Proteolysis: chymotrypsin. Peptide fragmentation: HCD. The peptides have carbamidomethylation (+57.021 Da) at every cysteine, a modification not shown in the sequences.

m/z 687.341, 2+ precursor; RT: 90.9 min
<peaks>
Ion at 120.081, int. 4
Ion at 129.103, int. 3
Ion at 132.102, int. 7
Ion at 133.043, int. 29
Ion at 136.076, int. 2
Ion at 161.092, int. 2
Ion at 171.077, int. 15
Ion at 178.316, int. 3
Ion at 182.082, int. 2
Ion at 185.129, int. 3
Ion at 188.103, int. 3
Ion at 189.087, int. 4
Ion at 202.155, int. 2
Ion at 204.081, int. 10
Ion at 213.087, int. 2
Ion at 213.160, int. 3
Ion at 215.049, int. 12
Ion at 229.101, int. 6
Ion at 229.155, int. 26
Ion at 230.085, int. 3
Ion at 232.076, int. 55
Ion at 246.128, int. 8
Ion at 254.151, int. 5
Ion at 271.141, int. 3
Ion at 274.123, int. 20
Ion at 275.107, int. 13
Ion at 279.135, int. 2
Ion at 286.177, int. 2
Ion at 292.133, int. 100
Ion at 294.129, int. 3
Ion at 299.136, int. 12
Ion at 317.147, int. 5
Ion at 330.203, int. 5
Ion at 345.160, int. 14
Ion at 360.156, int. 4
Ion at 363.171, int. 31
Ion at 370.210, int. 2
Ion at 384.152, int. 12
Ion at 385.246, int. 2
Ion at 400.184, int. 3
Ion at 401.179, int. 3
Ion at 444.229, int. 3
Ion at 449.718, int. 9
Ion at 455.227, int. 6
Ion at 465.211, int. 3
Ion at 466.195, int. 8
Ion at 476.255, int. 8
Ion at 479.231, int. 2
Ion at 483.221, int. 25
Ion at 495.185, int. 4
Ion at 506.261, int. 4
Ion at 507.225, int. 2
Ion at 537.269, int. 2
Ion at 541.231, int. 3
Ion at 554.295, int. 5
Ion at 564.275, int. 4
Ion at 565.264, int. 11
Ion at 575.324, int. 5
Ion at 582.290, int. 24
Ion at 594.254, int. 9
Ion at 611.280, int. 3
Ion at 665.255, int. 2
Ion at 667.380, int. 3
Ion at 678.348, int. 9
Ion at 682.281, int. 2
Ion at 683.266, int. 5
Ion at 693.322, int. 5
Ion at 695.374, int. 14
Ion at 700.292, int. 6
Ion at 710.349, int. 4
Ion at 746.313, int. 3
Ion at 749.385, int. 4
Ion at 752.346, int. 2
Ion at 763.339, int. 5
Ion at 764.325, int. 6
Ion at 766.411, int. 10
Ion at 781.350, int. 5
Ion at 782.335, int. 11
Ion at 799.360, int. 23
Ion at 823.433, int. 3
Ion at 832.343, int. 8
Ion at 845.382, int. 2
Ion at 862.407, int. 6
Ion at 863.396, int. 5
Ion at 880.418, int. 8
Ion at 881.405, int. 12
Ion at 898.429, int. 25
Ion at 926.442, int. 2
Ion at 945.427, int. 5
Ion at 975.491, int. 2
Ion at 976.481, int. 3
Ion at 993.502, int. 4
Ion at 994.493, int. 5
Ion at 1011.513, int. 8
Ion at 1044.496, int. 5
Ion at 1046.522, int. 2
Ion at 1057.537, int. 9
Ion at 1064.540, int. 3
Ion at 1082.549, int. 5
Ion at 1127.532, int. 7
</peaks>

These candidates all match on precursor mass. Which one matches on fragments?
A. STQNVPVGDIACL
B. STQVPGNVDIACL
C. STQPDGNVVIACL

C
In terms of matched b and y ions, the counts are 10 for A, 10 for B and 13 for C.

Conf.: firm, 99%
Peaks accounted for:
- y1, 132.102
- Imm-C(cam), 133.043
- a2, 161.092
- b2-H2O, 171.077
- b2, 189.087
- GNV internal, 271.141
- y2-H2O, 274.123
- y2, 292.133
- b3-H2O, 299.136
- b3, 317.147
- y3-H2O, 345.160
- y3, 363.171
- GNVV internal, 370.210
- PDGN internal, 384.152
- VIAC internal, 444.229
- y4, 476.255
- PDGNV internal, 483.221
- y5, 575.324
- PDGNVV internal, 582.290
- b7-H2O, 682.281
- b7-NH3, 683.266
- b7, 700.292
- b8-H2O, 781.350
- b8-NH3, 782.335
- b8, 799.360
- b9-H2O, 880.418
- b9-NH3, 881.405
- b9, 898.429
- b10-H2O, 993.502
- b10-NH3, 994.493
- b10, 1011.513
- y10, 1057.537
- b11-H2O, 1064.540
- b11, 1082.549